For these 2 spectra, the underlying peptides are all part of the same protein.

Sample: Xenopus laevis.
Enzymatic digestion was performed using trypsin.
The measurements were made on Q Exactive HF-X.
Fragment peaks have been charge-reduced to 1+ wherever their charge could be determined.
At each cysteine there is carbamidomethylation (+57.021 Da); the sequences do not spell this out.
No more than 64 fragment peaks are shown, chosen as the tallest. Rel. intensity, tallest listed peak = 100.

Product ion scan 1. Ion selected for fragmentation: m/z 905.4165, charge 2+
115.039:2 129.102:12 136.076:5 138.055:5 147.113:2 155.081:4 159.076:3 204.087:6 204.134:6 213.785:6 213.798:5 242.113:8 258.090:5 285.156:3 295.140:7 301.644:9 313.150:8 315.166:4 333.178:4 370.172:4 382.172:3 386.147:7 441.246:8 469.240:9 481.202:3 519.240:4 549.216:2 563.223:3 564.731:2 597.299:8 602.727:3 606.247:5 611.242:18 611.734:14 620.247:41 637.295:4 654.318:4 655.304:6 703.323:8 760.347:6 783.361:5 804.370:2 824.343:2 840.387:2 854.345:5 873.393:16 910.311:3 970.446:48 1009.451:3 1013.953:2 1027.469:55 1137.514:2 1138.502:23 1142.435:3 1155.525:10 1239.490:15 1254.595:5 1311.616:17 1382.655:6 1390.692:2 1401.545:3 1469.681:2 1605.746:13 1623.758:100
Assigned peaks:
* 129.102 = y1-H2O
* 147.113 = y1
* 155.081 = int. PG
* 159.076 = a2
* 204.134 = y2
* 242.113 = int. PGS
* 285.156 = int. GVQ
* 313.150 = int. PGSA
* 315.166 = y3-H2O
* 333.178 = y3
* 370.172 = int. PGSAG
* 469.240 = int. PGSAGV
* 481.202 = b6-H2O
* 519.240 = y5
* 637.295 = b8-H2O
* 655.304 = b8
* 703.323 = y7
* 760.347 = y8
* 783.361 = b9
* 840.387 = b10
* 873.393 = y9
* 970.446 = y10
* 1009.451 = y11-H2O
* 1027.469 = y11
* 1137.514 = y12-H2O
* 1138.502 = y12-NH3
* 1155.525 = y12
* 1254.595 = y13
* 1311.616 = y14
* 1382.655 = y15
* 1469.681 = y16
* 1605.746 = y18-H2O
* 1623.758 = y18
Candidate: GEPGSAGVQGPP(+15.99)GPSGEEGK [90%]

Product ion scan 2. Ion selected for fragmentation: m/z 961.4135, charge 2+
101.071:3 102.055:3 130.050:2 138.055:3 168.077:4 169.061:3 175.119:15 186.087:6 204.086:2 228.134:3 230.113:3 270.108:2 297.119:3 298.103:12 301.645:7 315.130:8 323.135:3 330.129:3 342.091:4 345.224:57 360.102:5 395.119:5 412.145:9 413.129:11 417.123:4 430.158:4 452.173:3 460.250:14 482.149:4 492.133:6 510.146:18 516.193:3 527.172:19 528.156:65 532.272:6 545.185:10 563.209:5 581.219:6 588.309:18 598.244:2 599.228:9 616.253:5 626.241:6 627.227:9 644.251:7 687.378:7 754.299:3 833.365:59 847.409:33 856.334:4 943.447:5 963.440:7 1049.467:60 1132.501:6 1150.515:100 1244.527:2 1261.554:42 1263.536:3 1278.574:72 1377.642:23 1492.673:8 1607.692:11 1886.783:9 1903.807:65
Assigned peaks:
* 101.071 = a1
* 102.055 = E immonium
* 168.077 = b2-H2O
* 169.061 = b2-NH3
* 175.119 = y1
* 186.087 = b2
* 228.134 = int. VQ
* 230.113 = int. QT
* 297.119 = b3-H2O
* 298.103 = b3-NH3
* 315.130 = b3
* 330.129 = int. DDV
* 342.091 = int. EDD-H2O
* 345.224 = y3
* 360.102 = int. EDD
* 412.145 = b4-H2O
* 413.129 = b4-NH3
* 417.123 = int. GEDD
* 430.158 = b4
* 460.250 = y4
* 527.172 = b5-H2O
* 528.156 = b5-NH3
* 545.185 = b5
* 588.309 = y5
* 616.253 = a6
* 626.241 = b6-H2O
* 627.227 = b6-NH3
* 644.251 = b6
* 687.378 = y6
* 754.299 = b7-H2O
* 847.409 = y7
* 856.334 = b8-NH3
* 1049.467 = y9
* 1132.501 = y10-H2O
* 1150.515 = y10
* 1261.554 = y11-NH3
* 1278.574 = y11
* 1377.642 = y12
* 1492.673 = y13
* 1607.692 = y14
Candidate: QGEDDVQTSDCVQDGIR [99%]

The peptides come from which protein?
Collagen alpha-1(II) chain (col1a1.L, A0A1L8ESC0).

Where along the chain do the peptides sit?
QGEDDVQTSDCVQDGIR (23-39), GEPGSAGVQGPPGPSGEEGK (435-454).

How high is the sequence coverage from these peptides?
37 of 1449 residues, which is 3%.